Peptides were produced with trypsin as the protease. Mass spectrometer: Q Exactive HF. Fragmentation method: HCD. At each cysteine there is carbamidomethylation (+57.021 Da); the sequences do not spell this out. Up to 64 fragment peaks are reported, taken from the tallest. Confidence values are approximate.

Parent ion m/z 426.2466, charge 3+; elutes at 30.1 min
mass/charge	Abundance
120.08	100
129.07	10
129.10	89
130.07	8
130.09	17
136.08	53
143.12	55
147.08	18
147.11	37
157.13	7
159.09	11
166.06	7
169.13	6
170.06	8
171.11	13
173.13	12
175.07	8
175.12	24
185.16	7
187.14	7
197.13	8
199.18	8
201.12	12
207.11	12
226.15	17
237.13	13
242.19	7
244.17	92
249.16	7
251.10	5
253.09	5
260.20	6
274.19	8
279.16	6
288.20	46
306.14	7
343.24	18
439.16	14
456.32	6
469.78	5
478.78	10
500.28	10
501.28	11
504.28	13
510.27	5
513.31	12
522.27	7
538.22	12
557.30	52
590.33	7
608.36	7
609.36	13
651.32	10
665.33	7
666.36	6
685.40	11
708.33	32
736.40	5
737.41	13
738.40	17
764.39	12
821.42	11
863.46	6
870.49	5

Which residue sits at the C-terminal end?
K, that is, lysine.

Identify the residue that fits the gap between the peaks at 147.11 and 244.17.
Observed 97.06, residue mass 97.05, matched to proline (P).

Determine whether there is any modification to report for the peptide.
No modification to report.

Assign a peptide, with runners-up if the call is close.
AVVHDADLIVPK (confidence 99%)

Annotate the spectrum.
129.10 y1-H2O | 130.09 y1-NH3 | 143.12 a2 | 147.11 y1 | 171.11 b2 | 226.15 y2-H2O | 242.19 a3 | 244.17 y2 | 343.24 y3 | 439.16 internal HDAD | 456.32 y4 | 504.28 y9++ | 522.27 b5 | 708.33 b7 | 821.42 b8 | 870.49 y8

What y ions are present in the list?
y1, y2, y3, y4, y8 and y9.

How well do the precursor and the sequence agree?
Referenced to the computed m/z of 426.2468, the error is -0.6 ppm.

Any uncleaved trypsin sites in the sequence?
None present.